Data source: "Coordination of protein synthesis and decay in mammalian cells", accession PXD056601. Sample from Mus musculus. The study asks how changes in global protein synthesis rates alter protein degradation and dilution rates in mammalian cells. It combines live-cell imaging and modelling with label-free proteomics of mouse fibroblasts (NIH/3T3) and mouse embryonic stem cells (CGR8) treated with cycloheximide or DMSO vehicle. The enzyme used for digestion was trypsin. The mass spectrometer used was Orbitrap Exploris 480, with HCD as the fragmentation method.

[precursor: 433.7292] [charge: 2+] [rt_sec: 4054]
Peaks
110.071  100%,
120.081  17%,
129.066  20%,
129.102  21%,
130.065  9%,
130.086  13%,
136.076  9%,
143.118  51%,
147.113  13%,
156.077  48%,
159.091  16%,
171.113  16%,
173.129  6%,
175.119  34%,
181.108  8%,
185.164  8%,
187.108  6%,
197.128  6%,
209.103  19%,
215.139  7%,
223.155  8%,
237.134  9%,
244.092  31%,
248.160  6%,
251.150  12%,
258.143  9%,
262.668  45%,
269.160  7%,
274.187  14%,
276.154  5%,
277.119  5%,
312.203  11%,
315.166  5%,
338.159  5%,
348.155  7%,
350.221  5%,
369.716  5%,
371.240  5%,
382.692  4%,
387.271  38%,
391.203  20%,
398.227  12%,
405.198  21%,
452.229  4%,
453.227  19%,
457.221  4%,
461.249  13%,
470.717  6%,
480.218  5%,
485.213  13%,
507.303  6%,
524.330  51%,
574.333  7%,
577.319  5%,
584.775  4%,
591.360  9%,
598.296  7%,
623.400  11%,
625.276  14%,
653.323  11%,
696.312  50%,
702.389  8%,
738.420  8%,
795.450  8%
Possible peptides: none found
Precursor neutral mass: 865.444 Da